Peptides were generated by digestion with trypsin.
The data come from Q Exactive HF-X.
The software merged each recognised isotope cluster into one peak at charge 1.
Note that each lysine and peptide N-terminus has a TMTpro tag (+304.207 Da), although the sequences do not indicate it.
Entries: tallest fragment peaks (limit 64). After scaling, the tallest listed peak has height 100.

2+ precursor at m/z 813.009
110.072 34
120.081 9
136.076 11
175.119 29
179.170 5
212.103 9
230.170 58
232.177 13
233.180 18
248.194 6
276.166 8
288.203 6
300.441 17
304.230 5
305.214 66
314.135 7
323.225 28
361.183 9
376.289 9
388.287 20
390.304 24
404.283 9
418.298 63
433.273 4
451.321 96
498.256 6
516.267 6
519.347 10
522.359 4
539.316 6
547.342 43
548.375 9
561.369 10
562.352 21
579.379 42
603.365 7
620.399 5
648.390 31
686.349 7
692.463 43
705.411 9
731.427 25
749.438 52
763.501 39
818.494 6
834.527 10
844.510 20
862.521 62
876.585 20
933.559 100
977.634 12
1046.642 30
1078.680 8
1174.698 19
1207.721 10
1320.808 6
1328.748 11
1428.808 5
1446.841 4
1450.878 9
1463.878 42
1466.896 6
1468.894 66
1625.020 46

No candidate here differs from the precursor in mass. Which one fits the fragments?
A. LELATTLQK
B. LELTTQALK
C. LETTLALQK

LETTLALQK (C).

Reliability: confident
Assigned peaks:
| m/z | ion |
|---|---|
| 305.214 | whole tag |
| 390.304 | a1 |
| 418.298 | b1 |
| 451.321 | y1 |
| 519.347 | a2 |
| 547.342 | b2 |
| 561.369 | y2-H2O |
| 562.352 | y2-NH3 |
| 579.379 | y2 |
| 620.399 | a3 |
| 648.390 | b3 |
| 692.463 | y3 |
| 731.427 | b4-H2O |
| 749.438 | b4 |
| 763.501 | y4 |
| 834.527 | a5 |
| 844.510 | b5-H2O |
| 862.521 | b5 |
| 876.585 | y5 |
| 933.559 | b6 |
| 977.634 | y6 |
| 1046.642 | b7 |
| 1078.680 | y7 |
| 1174.698 | b8 |
| 1207.721 | y8 |
| 1625.020 | p |